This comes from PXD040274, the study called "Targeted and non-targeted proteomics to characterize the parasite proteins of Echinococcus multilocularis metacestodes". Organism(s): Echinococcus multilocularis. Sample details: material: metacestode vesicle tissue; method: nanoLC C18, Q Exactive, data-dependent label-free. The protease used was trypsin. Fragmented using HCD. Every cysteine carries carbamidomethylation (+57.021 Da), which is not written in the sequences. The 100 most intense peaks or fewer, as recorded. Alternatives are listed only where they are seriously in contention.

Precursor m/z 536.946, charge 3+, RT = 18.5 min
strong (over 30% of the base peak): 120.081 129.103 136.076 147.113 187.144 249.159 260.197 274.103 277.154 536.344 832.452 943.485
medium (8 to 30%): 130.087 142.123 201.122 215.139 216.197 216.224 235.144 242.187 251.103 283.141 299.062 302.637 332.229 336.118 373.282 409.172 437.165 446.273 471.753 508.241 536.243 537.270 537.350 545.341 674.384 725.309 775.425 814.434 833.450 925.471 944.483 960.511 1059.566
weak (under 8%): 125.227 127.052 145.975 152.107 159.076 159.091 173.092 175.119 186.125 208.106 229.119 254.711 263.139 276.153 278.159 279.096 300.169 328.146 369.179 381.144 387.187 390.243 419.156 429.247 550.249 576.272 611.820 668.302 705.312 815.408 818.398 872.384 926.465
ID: ITGDYVQGTEVNGKK
Confidence: firm
Modifications: none | Chemical formula: C69H113N19O25 | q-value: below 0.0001 | Protein match: fumarate hydratase (EmuJ_000256500, A0A087W2H9) | Protein positions: 47-61 | Observed mass: 1607.816 Da | Stretches of unproven order: I1-T2, G3-D4, G13-K14
Ion assignments: 147.113 (y1); 332.229 (y3); 446.273 (y4); 545.341 (y5); 674.384 (y6); 775.425 (y7); 832.452 (y8); 960.511 (y9); 1059.566 (y10); 611.820 (y11 2+); 215.139 (b2); 387.187 (b4); 550.249 (b5); 129.103 (y1-H2O); 130.087 (y1-NH3); 429.247 (y4-NH3); 814.434 (y8-H2O); 943.485 (y9-NH3); 471.753 (y9-H2O 2+); 369.179 (b4-H2O); 187.144 (a2); 159.076 (TG internal); 186.125 (GK internal); 201.122 (EV-CO internal); 229.119 (EV internal); 235.144 (YV-CO internal); 251.103 (DY-CO internal); 263.139 (YV internal); 274.103 (TGD internal); 279.096 (DY internal); 300.169 (NGK internal); 336.118 (GDY internal); 437.165 (TGDY internal); 136.076 (immonium Y); 833.450 (y8 M+1); 944.483 (y9-NH3 M+1)